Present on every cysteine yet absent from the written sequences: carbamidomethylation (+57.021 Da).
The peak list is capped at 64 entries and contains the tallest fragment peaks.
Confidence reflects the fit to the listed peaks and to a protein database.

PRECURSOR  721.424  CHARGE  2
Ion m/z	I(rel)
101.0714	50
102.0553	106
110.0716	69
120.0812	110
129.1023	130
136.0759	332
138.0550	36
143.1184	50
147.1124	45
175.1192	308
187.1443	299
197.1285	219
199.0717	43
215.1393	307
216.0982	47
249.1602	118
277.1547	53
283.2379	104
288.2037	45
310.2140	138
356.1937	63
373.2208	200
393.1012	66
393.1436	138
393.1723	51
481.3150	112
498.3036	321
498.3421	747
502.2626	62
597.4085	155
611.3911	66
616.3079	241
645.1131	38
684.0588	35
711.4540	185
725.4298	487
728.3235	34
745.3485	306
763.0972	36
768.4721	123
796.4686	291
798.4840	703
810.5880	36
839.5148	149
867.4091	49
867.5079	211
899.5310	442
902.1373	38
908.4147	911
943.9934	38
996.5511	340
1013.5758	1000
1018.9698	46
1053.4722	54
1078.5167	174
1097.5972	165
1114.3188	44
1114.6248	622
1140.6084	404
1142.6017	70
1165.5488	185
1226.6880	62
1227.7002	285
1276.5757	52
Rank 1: LTLTNTSNVPIIR (confidence 99%)
PTMs: none
Molecular formula: C63H112N18O20
Matched intensity: 49%
Bonds covered: 10 of 12
Precursor neutral mass: 1440.833 Da
Ions assigned: y9 = 1013.5758; y4 = 498.3421; y7 = 798.4840; y10 = 1114.6248; y8 = 899.5310; y9-NH3 = 996.5511; y1 = 175.1192; b2 = 215.1393; a2 = 187.1443; y11 = 1227.7002; b2-H2O = 197.1285; y6 = 711.4540; y10-NH3 = 1097.5972; y5 = 597.4085; b3-H2O = 310.2140; y4-NH3 = 481.3150; int TN = 216.0982; y2 = 288.2037

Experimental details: Sample organism: Schistosoma mansoni. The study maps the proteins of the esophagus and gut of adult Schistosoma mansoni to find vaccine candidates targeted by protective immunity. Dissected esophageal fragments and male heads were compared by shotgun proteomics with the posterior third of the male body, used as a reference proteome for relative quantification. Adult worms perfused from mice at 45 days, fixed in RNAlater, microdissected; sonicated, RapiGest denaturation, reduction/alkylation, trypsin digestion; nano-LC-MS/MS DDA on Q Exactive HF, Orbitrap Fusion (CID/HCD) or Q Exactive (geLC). Recorded for this sample: material: esophageal fragment; time: adult, 45 days after mouse infection. The peptides come from proteins digested with trypsin.